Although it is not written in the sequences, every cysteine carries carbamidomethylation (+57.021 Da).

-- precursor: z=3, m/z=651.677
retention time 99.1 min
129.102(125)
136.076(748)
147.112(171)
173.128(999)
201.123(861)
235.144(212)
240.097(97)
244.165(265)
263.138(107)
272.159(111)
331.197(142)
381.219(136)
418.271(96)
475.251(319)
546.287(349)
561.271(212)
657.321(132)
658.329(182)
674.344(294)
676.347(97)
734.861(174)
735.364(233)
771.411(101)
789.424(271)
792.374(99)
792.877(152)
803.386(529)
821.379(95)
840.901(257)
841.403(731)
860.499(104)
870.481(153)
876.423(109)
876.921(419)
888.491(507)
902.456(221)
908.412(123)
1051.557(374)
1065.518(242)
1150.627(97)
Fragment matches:
ion	m/z
y1-H2O	129.102
immonium Y	136.076
y1	147.112
int. YV-CO	235.144
y2	244.165
int. YV	263.138
y3	331.197
y5	475.251
y6	546.287
y7-NH3	657.321
b5-H2O	658.329
y7	674.344
b6-H2O	771.411
b6	789.424
y8	803.386
a7	860.499
b7-H2O	870.481
b7	888.491
y9	902.456
b8	1051.557
y10	1065.518
b9	1150.627
Call: EYVRQLVYVEQAGSSPK
Confidence: 90%
PTMs: none
Calculated monoisotopic mass: 1952.0003 Da
Bond coverage: 10 of 16
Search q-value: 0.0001
Protein: Rho GTPase-activating protein 39 (ARHGAP39, Q9C0H5)
Location: 393-409
Species: Homo sapiens
Measured neutral mass: 1952.009 Da
Order not fixed by the main ion series: E1-L6, G13-S14

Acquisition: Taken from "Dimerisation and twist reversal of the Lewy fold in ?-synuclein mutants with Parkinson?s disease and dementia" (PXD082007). The sample originates from Homo sapiens. Sample conditions: material: brain; extract: sarkosyl-insoluble fraction; method: label-free LC-MS/MS, Q Exactive Plus. The peptides result from digestion with trypsin. Frag. method: HCD.